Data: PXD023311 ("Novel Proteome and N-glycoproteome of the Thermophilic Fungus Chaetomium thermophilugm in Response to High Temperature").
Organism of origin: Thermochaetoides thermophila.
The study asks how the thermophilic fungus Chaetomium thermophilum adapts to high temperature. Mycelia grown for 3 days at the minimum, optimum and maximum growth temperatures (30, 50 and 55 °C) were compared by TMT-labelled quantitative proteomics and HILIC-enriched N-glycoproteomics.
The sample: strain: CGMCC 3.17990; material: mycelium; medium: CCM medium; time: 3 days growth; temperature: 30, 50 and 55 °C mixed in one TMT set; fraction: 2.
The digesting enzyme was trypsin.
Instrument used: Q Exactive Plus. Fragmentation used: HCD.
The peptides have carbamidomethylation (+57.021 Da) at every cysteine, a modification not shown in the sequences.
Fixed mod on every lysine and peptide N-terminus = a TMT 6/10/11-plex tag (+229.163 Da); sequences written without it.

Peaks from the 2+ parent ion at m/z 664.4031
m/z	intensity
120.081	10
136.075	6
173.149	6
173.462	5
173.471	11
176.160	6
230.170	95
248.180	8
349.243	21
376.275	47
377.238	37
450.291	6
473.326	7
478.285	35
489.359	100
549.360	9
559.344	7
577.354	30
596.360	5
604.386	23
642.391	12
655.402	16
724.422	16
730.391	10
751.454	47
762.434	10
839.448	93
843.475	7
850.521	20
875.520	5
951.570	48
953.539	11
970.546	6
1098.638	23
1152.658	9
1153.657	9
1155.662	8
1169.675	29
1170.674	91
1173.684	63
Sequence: FTVFDLK
Match probability: 99%
Elemental formula: C59[13C]8H104N10[15N]2O15; Mass error: -2.8 ppm; Backbone bonds with an ion: 6 of 6; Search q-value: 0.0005; Source protein: WD40 domain-containing protein (CTHT_0026240, G0S6C2); Observed mass: 1326.792 Da; Residues the ladder does not order: none
Labelled peaks: imm. F (120.081) | cleaved tag (230.170) | a1 (349.243) | y1 (376.275) | b1 (377.238) | a2 (450.291) | b2 (478.285) | y2 (489.359) | a3 (549.360) | b3-H2O (559.344) | b3 (577.354) | y3 (604.386) | prec-H2O^2+ (655.402) | b4 (724.422) | y4 (751.454) | b5 (839.448) | y5 (850.521) | y6 (951.570)